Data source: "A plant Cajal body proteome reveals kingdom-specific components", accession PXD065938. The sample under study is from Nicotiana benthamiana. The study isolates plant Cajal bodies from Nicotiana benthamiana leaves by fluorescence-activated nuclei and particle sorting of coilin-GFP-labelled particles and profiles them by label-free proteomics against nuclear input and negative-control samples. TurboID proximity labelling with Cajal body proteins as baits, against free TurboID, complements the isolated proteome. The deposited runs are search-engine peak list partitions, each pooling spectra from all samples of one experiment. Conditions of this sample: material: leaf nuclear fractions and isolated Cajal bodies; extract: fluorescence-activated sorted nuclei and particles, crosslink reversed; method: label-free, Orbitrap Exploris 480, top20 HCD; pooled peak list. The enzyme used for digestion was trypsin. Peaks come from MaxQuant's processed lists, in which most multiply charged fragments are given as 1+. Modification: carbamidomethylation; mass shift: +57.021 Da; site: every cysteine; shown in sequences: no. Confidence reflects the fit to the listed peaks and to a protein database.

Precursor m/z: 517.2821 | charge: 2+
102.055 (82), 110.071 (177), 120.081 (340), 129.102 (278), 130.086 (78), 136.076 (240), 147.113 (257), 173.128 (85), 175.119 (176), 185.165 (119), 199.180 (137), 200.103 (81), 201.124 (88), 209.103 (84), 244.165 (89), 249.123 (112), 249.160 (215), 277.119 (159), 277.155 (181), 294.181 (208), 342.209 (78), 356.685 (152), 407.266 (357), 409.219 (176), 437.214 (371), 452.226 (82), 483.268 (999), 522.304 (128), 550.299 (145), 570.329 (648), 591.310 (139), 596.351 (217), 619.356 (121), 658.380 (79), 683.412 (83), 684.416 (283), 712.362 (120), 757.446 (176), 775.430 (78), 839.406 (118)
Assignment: FEVIVDSPK 99%
Monoisotopic mass: 1032.5492 Da; Precursor error: +0.5 ppm; Bond coverage: 4 of 8; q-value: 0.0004
What each peak is: 102.06 (Imm-E), 120.08 (Imm-F), 129.10 (y1-H2O), 130.09 (y1-NH3), 147.11 (y1), 244.17 (y2), 249.12 (a2), 277.12 (b2), 570.33 (b5-H2O), 658.38 (y6), 757.45 (y7)